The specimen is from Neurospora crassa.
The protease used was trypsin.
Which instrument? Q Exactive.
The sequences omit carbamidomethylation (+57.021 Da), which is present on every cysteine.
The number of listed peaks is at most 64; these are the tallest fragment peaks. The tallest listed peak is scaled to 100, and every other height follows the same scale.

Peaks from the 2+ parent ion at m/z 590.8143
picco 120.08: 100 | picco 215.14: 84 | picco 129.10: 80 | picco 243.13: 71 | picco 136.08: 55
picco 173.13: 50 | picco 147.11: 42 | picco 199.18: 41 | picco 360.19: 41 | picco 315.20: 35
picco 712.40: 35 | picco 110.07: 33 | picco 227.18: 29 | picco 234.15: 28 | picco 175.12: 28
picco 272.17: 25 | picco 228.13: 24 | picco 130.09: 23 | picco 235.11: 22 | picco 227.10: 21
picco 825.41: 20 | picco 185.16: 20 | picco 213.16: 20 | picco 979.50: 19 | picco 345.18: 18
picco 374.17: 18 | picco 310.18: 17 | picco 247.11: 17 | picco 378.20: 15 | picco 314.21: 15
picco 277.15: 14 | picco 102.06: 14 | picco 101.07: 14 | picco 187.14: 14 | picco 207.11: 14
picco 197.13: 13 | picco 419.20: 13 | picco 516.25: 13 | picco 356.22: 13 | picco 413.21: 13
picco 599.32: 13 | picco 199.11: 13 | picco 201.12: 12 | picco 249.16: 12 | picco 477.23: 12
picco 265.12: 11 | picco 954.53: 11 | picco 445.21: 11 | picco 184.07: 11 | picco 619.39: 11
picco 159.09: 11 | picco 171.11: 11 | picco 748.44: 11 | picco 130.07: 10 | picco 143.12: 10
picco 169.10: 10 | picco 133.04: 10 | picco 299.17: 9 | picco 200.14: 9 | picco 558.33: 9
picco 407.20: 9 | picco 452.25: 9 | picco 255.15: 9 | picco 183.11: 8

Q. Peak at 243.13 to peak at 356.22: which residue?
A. Gap of 113.09 observed, consistent with residue mass 113.08 for leucine or isoleucine (L/I).

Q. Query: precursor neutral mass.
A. It comes to 1179.614 Da, via (m/z − 1.00728) × 2.

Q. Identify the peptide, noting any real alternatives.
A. IELPEFAAYK (0.99)

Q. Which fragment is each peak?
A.
- 102.06: imm. E
- 120.08: imm. F
- 129.10: y1-H2O
- 130.09: y1-NH3
- 136.08: imm. Y
- 147.11: y1
- 215.14: a2
- 243.13: b2
- 310.18: y2
- 356.22: b3
- 374.17: internal-PEF
- 413.21: y7++
- 445.21: internal-PEFA
- 452.25: y4
- 516.25: internal-PEFAA
- 599.32: y5

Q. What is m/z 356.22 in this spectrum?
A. m/z 356.22 is identified as b3, representing the first 3 residues (IEL), charge 1+.

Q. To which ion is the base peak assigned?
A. The signal at m/z 120.08 corresponds to imm. F, namely the immonium ion of phenylalanine.